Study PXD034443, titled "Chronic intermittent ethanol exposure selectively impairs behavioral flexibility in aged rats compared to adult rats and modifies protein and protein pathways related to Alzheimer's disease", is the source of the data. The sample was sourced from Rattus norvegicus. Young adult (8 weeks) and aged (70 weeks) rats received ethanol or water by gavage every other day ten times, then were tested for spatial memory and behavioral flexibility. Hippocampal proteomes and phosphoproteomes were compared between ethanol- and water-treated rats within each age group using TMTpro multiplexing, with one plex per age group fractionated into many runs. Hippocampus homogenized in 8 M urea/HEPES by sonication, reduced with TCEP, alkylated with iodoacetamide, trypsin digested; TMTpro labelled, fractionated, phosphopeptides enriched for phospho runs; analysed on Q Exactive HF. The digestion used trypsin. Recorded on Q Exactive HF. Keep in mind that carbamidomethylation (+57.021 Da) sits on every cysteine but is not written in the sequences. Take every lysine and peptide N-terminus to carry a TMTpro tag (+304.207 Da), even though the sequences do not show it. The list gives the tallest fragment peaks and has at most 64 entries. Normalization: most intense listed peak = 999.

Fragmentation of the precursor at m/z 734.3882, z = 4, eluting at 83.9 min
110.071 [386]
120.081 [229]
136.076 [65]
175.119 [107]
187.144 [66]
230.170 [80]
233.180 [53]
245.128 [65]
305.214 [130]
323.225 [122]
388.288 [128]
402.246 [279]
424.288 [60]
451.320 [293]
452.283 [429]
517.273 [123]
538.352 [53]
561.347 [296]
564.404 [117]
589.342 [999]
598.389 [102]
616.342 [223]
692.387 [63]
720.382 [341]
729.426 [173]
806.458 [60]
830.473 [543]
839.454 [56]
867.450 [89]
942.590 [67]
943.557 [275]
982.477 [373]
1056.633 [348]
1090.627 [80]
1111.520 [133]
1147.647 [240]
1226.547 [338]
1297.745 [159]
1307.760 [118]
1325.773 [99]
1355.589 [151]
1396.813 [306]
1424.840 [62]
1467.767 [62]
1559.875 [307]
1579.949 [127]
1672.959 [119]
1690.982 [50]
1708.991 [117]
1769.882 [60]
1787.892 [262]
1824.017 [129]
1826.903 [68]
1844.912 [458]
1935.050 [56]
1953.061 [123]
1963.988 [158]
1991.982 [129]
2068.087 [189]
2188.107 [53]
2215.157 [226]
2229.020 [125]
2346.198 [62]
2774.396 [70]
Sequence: FHMFDEDEKGFITIVDVQR
ID confidence: confident, 99%
PTMs: only the fixed ones
Calculated monoisotopic mass: 2933.5243 Da
Error: -0.2 ppm
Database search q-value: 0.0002
Taxon: Rattus norvegicus
Stretches of unproven order: V17-Q18
Fragment ions:
- H immonium, 110.071
- F immonium, 120.081
- y1, 175.119
- cleaved tag, 305.214
- y3, 402.246
- a1, 424.288
- b1, 452.283
- y4, 517.273
- a2, 561.347
- b2, 589.342
- y5, 616.342
- a3, 692.387
- b3, 720.382
- y6, 729.426
- y7, 830.473
- a4, 839.454
- b4, 867.450
- y8, 943.557
- b5, 982.477
- y9, 1090.627
- b6, 1111.520
- y10, 1147.647
- b7, 1226.547
- b8, 1355.589
- prec^2, 1467.767
- y11, 1579.949
- y12-18, 1690.982
- y12, 1708.991
- b9-18, 1769.882
- b9, 1787.892
- y13, 1824.017
- b10-18, 1826.903
- b10, 1844.912
- y14-18, 1935.050
- y14, 1953.061
- a11, 1963.988
- b11, 1991.982
- y15, 2068.087
- b13-18, 2188.107
- y16, 2215.157
- y17, 2346.198